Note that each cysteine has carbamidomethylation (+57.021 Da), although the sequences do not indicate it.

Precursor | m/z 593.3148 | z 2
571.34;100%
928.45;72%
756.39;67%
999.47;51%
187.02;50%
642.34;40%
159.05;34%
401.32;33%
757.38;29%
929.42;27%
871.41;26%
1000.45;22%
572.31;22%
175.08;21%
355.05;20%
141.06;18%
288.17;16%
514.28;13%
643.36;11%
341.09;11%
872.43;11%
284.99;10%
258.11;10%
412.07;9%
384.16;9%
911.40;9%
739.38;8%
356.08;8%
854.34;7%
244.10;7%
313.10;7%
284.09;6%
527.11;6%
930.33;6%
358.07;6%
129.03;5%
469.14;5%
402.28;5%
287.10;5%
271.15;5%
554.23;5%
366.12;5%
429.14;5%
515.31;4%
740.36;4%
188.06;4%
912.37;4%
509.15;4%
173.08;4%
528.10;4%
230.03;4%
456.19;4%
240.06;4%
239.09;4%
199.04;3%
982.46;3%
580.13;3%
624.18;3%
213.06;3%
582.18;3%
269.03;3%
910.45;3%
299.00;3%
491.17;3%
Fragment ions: 928.45: y8, 756.39: a8, 999.47: y9, 187.02: b2, 159.05: a2, 929.42: y8 M+1, 1000.45: y9 M+1, 572.31: y5, 175.08: y1, 288.17: y2, 258.11: b3, 384.16: y3-H2O, 911.40: y8-NH3, 271.15: y2-NH3, 515.31: y4, 912.37: y8-NH3 M+1, 230.03: a3, 240.06: b3-H2O, 982.46: y9-NH3, 910.45: y8-H2O
Peptide matches: {"DAAENLGINLR": 0.99}
Mods: none; Molecular formula: C49H84N16O18; Precursor error: +0.1 ppm; Order taken from the database: D1-A2, E4-L6, I8-N9

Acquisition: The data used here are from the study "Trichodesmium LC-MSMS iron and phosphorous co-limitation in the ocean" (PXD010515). Sample: Trichodesmium erythraeum IMS101. Sample conditions: strain: IMS101. Proteolysis was carried out with trypsin. Tandem mass spectra were obtained on Orbitrap Fusion. Fragments were measured at unit resolution, so match them within 0.5 m/z.